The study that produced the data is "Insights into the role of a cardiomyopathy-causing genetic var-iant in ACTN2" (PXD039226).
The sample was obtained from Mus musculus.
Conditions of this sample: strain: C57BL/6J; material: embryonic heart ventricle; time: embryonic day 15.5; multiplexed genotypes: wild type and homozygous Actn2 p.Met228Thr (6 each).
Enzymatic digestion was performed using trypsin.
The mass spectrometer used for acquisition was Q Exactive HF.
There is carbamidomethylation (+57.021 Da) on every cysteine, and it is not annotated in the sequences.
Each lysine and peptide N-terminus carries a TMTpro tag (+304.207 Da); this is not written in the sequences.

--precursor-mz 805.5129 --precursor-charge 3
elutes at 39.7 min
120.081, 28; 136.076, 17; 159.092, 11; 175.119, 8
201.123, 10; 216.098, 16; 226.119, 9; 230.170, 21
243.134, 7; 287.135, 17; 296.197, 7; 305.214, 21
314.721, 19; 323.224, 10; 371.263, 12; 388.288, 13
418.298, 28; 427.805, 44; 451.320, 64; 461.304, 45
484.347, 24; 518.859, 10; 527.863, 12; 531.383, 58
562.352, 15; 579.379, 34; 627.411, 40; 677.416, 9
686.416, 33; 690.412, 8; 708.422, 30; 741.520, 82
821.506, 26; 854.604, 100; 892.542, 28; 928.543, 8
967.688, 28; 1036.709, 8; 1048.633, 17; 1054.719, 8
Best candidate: LLPLLISQALGVALEQK
ID confidence: 99%
Chemical formula: C100[13C]14H198N22[15N]4O29; Calculated monoisotopic mass: 2413.5169 Da; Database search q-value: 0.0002; Organism: Mus musculus; Order taken from the database: P3-L4, Q8-L10, G11-V12
Annotation: IS internal = 201.12 | SQ internal = 216.10 | LE internal = 243.13 | SQA internal = 287.14 | whole tag = 305.21 | b1+ = 418.30 | y1+ = 451.32 | b2+ = 531.38 | y2-NH3+ = 562.35 | y2+ = 579.38 | y3-H2O+ = 690.41 | y3+ = 708.42 | b4+ = 741.52 | y4+ = 821.51 | b5+ = 854.60 | y5+ = 892.54 | b6+ = 967.69 | b7-H2O+ = 1036.71 | y7+ = 1048.63 | b7+ = 1054.72